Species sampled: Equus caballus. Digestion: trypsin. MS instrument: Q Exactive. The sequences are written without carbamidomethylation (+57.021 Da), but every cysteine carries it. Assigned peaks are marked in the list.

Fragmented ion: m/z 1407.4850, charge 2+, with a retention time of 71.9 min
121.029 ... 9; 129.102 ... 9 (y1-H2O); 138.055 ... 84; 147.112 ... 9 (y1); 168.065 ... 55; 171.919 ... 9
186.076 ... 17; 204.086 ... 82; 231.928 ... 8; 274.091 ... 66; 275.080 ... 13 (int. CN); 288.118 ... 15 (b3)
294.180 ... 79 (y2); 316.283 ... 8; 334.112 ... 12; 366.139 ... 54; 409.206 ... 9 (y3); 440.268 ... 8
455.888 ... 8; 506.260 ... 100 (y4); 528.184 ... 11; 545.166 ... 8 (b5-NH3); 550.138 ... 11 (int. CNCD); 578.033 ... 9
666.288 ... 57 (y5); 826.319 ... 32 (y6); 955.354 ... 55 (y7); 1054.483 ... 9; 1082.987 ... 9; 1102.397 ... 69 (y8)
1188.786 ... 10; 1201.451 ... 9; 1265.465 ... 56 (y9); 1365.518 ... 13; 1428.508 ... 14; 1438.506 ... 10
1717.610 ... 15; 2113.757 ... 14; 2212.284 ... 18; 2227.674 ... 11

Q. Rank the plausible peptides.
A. DATCNCDFNCQYYM(ox)ECCPDFK
How sure: almost certain, 99%

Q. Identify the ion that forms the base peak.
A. m/z 506.260 is identified as y4, representing the last 4 residues (PDFK), charge 1+.

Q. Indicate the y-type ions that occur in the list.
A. y1, y2, y3, y4, y5, y6, y7, y8 and y9.